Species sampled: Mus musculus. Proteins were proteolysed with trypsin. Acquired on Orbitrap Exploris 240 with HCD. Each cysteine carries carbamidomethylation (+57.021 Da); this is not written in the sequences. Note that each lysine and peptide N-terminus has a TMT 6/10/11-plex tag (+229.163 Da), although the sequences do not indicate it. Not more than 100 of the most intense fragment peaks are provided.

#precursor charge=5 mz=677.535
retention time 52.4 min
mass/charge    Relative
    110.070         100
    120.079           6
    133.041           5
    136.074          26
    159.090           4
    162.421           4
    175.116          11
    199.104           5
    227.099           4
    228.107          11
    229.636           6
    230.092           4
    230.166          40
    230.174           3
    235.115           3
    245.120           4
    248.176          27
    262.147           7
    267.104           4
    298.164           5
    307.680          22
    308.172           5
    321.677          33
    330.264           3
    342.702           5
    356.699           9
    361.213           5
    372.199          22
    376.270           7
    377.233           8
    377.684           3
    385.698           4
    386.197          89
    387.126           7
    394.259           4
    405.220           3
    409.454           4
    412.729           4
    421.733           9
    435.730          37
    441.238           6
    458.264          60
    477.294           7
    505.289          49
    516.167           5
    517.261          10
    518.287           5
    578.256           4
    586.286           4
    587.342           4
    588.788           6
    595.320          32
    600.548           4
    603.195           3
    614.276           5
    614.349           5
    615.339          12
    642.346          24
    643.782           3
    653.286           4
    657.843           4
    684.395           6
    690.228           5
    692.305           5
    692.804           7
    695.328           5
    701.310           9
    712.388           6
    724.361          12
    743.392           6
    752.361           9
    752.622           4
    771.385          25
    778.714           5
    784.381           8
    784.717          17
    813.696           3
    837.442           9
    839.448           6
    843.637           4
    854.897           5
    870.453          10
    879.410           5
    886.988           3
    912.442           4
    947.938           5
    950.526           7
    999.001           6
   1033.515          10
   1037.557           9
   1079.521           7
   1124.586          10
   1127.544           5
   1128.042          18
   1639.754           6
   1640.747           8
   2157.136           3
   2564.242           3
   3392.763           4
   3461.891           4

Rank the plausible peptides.
FQHEVYPPCKPECESSLLEHPVSR, probability 99%

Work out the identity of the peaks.
imm. H 110.070, imm. F 120.079, imm. C(cam) 133.041, imm. Y 136.074, y1 175.116, internal PE-CO 199.104, internal PE 227.099, y4^2 229.636, whole tag 230.166, internal HP 235.115, y2-NH3 245.120, y2 262.147, internal HE 267.104, y5^2 298.164, b3^2 321.677, y3 361.213, b1 377.233, b4-NH3^2 377.684, b4^2 386.197, internal PEC 387.126, b5^2 435.730, y4-NH3 441.238, y4 458.264, a2 477.294, b2 505.289, internal PECE 516.167, b6^2 517.261, internal CK 518.287, y5 595.320, internal PECES 603.195, a3 614.349, internal PCK 615.339, b3 642.346, internal PECESS 690.228, internal PPCK 712.388, y6 724.361, a4 743.392, b4 771.385, y18^3 784.381, y18^3 iso1 784.717, y7 837.442, b5 870.453, y8 950.526, y15^2 999.001, b6 1033.515, y9 1037.557, y10 1124.586, y17^2 1127.544, y14 1639.754, y14 iso1 1640.747

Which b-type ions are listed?
b1, b2, b3, b4, b5 and b6.

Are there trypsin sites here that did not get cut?
Missed cleavages: none.

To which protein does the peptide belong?
Autophagy-related protein 2 homolog B (Atg2b, Q80XK6), residues 1615 to 1638.

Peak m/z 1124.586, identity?
The ion y10 gives the peak at m/z 1124.586; it corresponds to the last 10 residues (SSLLEHPVSR), charge 1+.